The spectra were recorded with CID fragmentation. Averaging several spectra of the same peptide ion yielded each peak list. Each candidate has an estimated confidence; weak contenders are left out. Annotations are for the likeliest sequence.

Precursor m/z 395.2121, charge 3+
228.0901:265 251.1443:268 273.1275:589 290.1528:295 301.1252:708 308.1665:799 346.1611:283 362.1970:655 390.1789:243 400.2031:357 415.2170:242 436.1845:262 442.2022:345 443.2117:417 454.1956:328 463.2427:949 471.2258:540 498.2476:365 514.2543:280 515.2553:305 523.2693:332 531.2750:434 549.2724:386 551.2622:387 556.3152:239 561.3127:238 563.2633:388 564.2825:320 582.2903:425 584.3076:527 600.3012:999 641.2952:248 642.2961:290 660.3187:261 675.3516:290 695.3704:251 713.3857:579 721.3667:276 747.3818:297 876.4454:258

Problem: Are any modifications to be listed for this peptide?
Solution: None to report.

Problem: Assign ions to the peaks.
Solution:
362.1970: y4
463.2427: y5
600.3012: y6
713.3857: y7
876.4454: y8
308.1665: b3
471.2258: b4
584.3076: b5
721.3667: b6
582.2903: y6-H2O
695.3704: y7-H2O
498.2476: y9-H2O^2+
290.1528: b3-H2O
556.3152: a5
251.1443: internal LH
273.1275: internal HY-CO
301.1252: internal HY
515.2553: internal YLHT
551.2622: internal HYLH

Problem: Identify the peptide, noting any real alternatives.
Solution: GLHYLHTGSAK (prob. 0.99)

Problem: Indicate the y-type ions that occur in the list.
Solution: y4, y5, y6, y7 and y8.

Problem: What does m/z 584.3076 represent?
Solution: m/z 584.3076: b5, the first 5 residues (GLHYL), charge 1+.

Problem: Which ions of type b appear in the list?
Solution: b3, b4, b5 and b6.

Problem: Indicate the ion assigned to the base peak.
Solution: You are looking at y6 at m/z 600.3012, which corresponds to the last 6 residues (HTGSAK), charge 1+.